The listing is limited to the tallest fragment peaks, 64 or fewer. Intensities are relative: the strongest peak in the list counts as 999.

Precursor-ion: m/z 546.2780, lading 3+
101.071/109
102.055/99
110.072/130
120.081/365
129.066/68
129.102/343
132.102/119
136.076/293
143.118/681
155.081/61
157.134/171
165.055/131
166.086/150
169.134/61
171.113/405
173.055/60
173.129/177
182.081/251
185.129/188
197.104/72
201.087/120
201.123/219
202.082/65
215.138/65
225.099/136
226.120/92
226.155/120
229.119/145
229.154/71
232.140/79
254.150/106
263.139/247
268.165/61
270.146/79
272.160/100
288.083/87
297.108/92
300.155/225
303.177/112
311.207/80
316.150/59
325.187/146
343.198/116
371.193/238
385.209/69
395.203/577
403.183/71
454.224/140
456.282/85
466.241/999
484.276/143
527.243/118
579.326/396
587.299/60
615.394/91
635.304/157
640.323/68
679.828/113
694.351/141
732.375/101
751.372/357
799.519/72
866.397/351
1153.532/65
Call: AVEALSSLDGDLAGRY, confident, 99%
Elemental formula: C70H113N19O26 | Monoisotopic mass: 1635.8104 Da | Mass error: +1.1 ppm | Intensity explained: 63% | Bonds covered: 11 of 15 | Species: Homo sapiens
Peak labels:
| m/z | ion |
|---|---|
| 101.071 | internal AG-CO |
| 102.055 | immonium E |
| 129.066 | internal AG |
| 136.076 | immonium Y |
| 143.118 | a2 |
| 157.134 | internal AL-CO |
| 171.113 | b2 |
| 173.055 | internal DG |
| 173.129 | internal LS-CO |
| 182.081 | y1 |
| 185.129 | internal AL |
| 201.087 | internal EA |
| 201.123 | internal LS |
| 229.119 | internal VE |
| 272.160 | a3 |
| 288.083 | internal DGD |
| 300.155 | b3 |
| 316.150 | internal SLD |
| 343.198 | a4 |
| 371.193 | b4 |
| 395.203 | y3 |
| 403.183 | internal SSLD |
| 456.282 | a5 |
| 466.241 | y4 |
| 484.276 | b5 |
| 579.326 | y5 |
| 694.351 | y6 |
| 751.372 | y7 |
| 866.397 | y8 |

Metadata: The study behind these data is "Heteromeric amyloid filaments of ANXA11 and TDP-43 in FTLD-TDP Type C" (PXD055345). Taxon: Homo sapiens. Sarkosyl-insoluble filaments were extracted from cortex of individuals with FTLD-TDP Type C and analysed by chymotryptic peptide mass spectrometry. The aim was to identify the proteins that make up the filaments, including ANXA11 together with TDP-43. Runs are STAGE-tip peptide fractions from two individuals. The sample: material: prefrontal cortex, sarkosyl-insoluble filament extract; clinical group: FTLD-TDP type C; extract: sarkosyl-insoluble, chymotrypsin digest; fraction: 3. The proteins were cleaved with chymotrypsin. Which instrument and fragmentation? Q Exactive Plus and HCD.